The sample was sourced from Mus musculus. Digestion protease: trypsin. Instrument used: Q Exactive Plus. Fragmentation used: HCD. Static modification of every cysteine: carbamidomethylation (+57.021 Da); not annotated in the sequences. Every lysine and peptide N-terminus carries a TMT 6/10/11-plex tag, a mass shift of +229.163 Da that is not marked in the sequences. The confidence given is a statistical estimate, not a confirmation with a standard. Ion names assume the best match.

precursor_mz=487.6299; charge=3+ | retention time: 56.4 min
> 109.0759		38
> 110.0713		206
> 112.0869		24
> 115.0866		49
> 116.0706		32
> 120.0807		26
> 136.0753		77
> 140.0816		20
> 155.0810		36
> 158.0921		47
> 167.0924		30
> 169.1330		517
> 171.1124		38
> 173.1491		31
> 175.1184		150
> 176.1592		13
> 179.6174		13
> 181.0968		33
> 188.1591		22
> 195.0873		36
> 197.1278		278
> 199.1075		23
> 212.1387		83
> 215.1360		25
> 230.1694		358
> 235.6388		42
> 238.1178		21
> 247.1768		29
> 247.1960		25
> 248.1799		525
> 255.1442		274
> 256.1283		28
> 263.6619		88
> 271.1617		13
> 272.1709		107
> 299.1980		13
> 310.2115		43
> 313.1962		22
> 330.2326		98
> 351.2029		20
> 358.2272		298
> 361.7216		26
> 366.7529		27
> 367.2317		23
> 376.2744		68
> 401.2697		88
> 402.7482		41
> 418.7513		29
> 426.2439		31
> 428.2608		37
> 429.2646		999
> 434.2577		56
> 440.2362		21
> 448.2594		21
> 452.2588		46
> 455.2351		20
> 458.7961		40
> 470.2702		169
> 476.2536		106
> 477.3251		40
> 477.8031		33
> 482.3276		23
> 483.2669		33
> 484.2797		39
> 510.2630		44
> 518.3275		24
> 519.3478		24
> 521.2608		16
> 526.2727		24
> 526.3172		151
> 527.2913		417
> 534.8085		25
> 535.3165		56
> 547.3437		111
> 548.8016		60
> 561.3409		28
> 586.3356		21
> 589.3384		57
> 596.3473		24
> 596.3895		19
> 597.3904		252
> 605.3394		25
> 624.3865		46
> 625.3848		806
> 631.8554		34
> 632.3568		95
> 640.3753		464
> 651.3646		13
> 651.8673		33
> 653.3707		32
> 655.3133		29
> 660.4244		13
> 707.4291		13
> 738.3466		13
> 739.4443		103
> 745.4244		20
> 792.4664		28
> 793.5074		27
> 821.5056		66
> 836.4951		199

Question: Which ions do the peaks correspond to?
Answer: y1 = 175.1184, y2 = 272.1709, y4 = 470.2702, y4^2 = 235.6388, y5 = 527.2913, y6 = 640.3753, y7 = 739.4443, y8 = 836.4951, y8^2 = 418.7513, b1 = 358.2272, b2 = 429.2646, b3 = 526.3172, b4 = 625.3848, b6 = 821.5056, y1-NH3 = 158.0921, y2-NH3 = 255.1442, y4-H2O = 452.2588, y5-NH3 = 510.2630, a1 = 330.2326, a2 = 401.2697, a4 = 597.3904, a6 = 793.5074, int GP = 155.0810, int PV-CO = 169.1330, int LG = 171.1124, int PT-H2O = 181.0968, int PV = 197.1278, int PT = 199.1075, int GPT-H2O = 238.1178, int GPT = 256.1283, int PVL = 310.2115, int PVLG = 367.2317, Imm-R-NH3 = 112.0869, cleaved tag = 230.1694

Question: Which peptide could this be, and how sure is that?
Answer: QAPVPVLGPTPR
How sure: secure

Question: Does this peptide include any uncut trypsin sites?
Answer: No, none.